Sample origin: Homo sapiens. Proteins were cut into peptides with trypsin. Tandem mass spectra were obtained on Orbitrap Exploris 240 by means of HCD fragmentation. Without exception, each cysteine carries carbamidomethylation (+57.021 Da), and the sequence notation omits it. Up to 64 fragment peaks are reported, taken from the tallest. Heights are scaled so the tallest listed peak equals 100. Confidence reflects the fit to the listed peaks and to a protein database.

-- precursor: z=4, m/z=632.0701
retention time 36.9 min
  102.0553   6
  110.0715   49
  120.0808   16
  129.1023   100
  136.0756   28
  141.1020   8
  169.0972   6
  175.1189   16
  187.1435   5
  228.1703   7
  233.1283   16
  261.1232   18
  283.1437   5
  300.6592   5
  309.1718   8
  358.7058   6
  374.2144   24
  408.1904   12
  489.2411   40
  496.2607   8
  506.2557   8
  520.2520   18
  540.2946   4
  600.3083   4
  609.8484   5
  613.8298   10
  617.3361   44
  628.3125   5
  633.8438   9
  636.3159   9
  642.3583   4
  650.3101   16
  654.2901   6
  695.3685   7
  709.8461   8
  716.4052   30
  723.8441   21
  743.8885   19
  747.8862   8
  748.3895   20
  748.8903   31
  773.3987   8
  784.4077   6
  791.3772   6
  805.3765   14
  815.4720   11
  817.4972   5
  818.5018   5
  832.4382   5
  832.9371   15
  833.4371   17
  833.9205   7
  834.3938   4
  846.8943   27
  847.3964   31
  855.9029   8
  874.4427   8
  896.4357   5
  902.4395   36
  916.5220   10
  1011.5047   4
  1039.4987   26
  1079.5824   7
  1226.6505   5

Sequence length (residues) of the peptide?
The peptide is 21 residues long.

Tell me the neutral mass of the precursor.
First m/z − 1.00728, then × 4: 2524.251 Da.

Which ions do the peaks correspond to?
y1 +R = 175.1189; y3 +QA = 374.2144; y4 +D = 489.2411; y5 +K = 617.3361; y5 2+ = 309.1718; y6 +V = 716.4052; y6 2+ = 358.7058; y7 +V = 815.4720; y8 +T = 916.5220; y9 +Y = 1079.5824; y9 2+ = 540.2946; y10 +F = 1226.6505; y10 2+ = 613.8298; y12 2+ +PY = 743.8885; y12 3+ = 496.2607; b6 = 642.3583; b7 +M = 773.3987; b8 +E = 902.4395; b9 +H = 1039.4987; b9 2+ = 520.2520; b11 2+ +PY = 650.3101; b12 2+ +F = 723.8441; b13 2+ +Y = 805.3765; b14 2+ +T = 855.9029; y5-NH3 = 600.3083; y5-NH3 2+ = 300.6592; b14-H2O 2+ = 846.8943; b15-H2O 2+ = 896.4357; a2 = 187.1435; a8 = 874.4427; a9 = 1011.5047; int VK = 228.1703; int PY-CO = 233.1283; int PY = 261.1232; int PYF = 408.1904; immonium E = 102.0553; immonium H = 110.0715; immonium F = 120.0808; immonium Y = 136.0756; b14-H2O 2+ M+1 = 847.3964

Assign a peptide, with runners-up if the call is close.
LTAREAMEHPYFYTVVKDQAR
Est. probability: 99%

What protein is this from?
Casein kinase II subunit alpha (CSNK2A1, P68400), residues 313 to 333 (shared; other genes: 1).